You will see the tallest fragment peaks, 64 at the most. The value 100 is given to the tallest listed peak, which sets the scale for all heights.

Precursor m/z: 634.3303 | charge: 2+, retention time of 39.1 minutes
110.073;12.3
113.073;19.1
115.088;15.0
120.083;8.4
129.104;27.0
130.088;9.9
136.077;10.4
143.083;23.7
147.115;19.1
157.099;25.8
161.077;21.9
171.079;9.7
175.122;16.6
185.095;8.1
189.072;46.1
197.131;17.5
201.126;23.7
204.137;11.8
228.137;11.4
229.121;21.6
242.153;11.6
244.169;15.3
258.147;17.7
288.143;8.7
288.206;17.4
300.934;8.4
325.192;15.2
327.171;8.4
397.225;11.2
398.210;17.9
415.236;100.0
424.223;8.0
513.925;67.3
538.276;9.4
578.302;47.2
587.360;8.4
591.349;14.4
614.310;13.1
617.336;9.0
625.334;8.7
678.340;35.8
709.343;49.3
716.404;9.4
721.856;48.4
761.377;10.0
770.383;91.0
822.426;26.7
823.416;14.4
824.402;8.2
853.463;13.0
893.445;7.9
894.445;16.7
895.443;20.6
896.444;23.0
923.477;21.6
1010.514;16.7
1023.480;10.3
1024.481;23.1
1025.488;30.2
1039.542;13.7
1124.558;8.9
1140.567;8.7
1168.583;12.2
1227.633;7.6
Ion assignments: 147.115 y1; 204.137 y2; 415.236 y4; 578.302 y5; 709.343 y6; 822.426 y7; 923.477 y8; 1010.514 y9; 1168.583 y11; 157.099 b2; 258.147 b3; 130.088 y1-NH3; 397.225 y4-H2O; 398.210 y4-NH3; 327.171 b4-H2O; 129.104 a2; 136.077 imm(Y)
Candidate: VGTSTLMYPNGK
Confidence: almost certain, 99%
Other candidates: none close
Modified residues: none | Matched intensity: 33% | Cleavages seen: 10 of 11 | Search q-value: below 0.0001 | Protein: Glutamate 5-kinase (proB, A0AAW8RA44) | Organism: Carnobacterium divergens | Neutral mass: 1266.646 Da

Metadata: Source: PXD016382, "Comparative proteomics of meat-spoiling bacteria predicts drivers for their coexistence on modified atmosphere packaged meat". The sample: material: bacterial cells; medium: meat simulation medium; time: exponential growth phase. Digestion: trypsin. Fragmentation was carried out by HCD, with Q Exactive HF-X as the instrument.